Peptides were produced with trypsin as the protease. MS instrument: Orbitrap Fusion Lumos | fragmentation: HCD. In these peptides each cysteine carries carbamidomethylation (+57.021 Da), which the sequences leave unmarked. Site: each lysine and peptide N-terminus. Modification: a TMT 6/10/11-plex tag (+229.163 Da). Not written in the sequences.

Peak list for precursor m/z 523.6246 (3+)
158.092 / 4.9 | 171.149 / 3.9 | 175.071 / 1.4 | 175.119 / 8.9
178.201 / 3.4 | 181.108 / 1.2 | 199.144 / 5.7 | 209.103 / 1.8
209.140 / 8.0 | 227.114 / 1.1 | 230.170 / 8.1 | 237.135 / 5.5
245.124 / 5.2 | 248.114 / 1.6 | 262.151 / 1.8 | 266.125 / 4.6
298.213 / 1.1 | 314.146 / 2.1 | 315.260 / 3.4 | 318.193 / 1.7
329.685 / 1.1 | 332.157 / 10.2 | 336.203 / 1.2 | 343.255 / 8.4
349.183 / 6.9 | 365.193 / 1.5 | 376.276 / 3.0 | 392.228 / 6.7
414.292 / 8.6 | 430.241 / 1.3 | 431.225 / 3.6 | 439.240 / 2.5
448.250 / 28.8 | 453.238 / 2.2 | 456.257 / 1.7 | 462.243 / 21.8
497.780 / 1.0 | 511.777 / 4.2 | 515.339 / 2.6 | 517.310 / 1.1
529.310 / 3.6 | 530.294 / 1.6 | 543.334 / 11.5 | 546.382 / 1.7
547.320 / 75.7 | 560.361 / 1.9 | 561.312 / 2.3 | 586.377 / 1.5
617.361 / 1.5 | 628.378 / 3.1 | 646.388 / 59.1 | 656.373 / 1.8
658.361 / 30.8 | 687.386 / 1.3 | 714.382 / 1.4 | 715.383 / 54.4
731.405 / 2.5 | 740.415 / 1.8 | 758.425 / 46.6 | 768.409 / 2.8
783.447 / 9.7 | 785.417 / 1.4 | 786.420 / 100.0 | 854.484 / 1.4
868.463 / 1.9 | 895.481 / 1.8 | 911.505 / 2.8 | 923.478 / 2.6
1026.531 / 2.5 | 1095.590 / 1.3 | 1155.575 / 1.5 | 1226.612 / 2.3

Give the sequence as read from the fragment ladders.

A neutral mass of 1567.852 Da follows from the precursor at m/z 523.6246 with charge 3+.

y ions in order from the C-terminus, measured from water plus a proton (19.018):
y1 175.119: +156.101 = R
y2 262.151: +87.032 = S
y3 349.183: +87.032 = S
y4 448.250: +99.067 = V
y5 547.320: +99.070 = V
y6 646.388: +99.068 = V
y7 783.447: +137.059 = H
y8 854.484: +71.037 = A
y9 911.505: +57.021 = G
y10 1026.531: +115.026 = D
y11 1155.575: +129.044 = E
y12 1226.612: +71.037 = A
Last y -> MH+ (whole peptide): 342.25 = L/I with the terminal +229.16

Starting from a proton (1.007), the b series reads from the N-terminus:
b1 343.255: +342.248 = L/I with the terminal +229.16
b2 414.292: +71.037 = A
b3 543.334: +129.042 = E
b4 658.361: +115.027 = D
b5 715.383: +57.022 = G
b6 786.420: +71.037 = A
b7 923.478: +137.058 = H

Matched to LAEDGAHVVVSSR, 1567.852 Da calc. These steps cannot tell L from I.

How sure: 99%
Fragment ions: 786.420 = b6, 547.320 = y5, 646.388 = y6, 715.383 = b5, 758.425 = a6, 658.361 = b4, 448.250 = y4, 462.243 = b7^2, 543.334 = b3, 332.157 = y3-17, 783.447 = y7, 175.119 = y1, 414.292 = b2, 343.255 = b1, 230.170 = intact tag, 209.140 = HV-28 internal, 349.183 = y3, 392.228 = y7^2, 199.144 = VV internal, 237.135 = HV internal, 245.124 = y2-17, 158.092 = y1-17, 266.125 = GAH internal, 511.777 = b8^2, 171.149 = VV-28 internal, 431.225 = y4-17, 529.310 = y5-18, 315.260 = a1, 628.378 = y6-18, 911.505 = y9, 768.409 = b6-18, 923.478 = b7, 515.339 = a3, 1026.531 = y10, 561.312 = b9^2, 1226.612 = y12, 453.238 = b7-18^2, 895.481 = a7, 262.151 = y2, 209.103 = AH internal, 456.257 = y9^2, 530.294 = y5-17, 1155.575 = y11, 365.193 = GAHV internal, 175.071 = SS internal, 854.484 = y8, 687.386 = a5, 430.241 = y4-18, 336.203 = HVV internal, 181.108 = AH-28 internal, 298.213 = VVV internal